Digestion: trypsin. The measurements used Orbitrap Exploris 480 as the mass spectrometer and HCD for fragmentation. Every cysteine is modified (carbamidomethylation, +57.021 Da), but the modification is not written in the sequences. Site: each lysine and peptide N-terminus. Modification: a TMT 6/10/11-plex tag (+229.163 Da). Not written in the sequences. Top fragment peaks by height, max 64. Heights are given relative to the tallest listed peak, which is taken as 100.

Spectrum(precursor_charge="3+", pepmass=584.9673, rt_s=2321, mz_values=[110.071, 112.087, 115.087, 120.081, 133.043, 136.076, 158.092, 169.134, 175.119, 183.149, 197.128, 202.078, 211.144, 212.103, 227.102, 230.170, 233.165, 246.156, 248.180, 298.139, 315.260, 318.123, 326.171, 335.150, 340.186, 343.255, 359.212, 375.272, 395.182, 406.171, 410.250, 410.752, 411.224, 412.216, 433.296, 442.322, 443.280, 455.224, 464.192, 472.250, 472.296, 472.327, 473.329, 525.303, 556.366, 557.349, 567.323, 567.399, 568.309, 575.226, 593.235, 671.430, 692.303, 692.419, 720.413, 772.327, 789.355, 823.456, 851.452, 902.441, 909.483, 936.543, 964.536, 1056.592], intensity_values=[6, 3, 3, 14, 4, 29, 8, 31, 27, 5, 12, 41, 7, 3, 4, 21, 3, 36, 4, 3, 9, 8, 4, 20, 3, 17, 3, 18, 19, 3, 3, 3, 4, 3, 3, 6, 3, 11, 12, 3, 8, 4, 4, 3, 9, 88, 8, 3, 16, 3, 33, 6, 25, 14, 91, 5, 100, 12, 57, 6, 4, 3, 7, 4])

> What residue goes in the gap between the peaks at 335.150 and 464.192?
Gap of 129.042 observed, consistent with residue mass 129.043 for glutamate (E).

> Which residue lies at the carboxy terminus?
Arginine, i.e. R.

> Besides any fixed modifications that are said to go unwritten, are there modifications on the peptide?
No.

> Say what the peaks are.
175.119 → y1 +R
335.150 → y2 +C
464.192 → y3 +E
593.235 → y4 +E
692.303 → y5 +V
789.355 → y6 +P
395.182 → y6++
902.441 → y7 +L
343.255 → b1 +I
442.322 → b2 +V
557.349 → b3 +D
720.413 → b4 +Y
851.452 → b5 +M
964.536 → b6 +L
158.092 → y1-NH3
318.123 → y2-NH3
575.226 → y4-H2O
772.327 → y6-NH3
315.260 → a1
692.419 → a4
823.456 → a5
936.543 → a6
169.134 → int. PV-CO
183.149 → int. LP-CO
197.128 → int. PV
211.144 → int. LP
326.171 → int. PVE
112.087 → R-NH3 immonium
133.043 → C(cam) immonium
136.076 → Y immonium
230.170 → cleaved tag

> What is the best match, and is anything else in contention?
IVDYMLPVEECR
Certainty: confident, 99%

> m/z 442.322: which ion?
What appears at m/z 442.322 is b2, namely the first 2 residues (IV), charge 1+.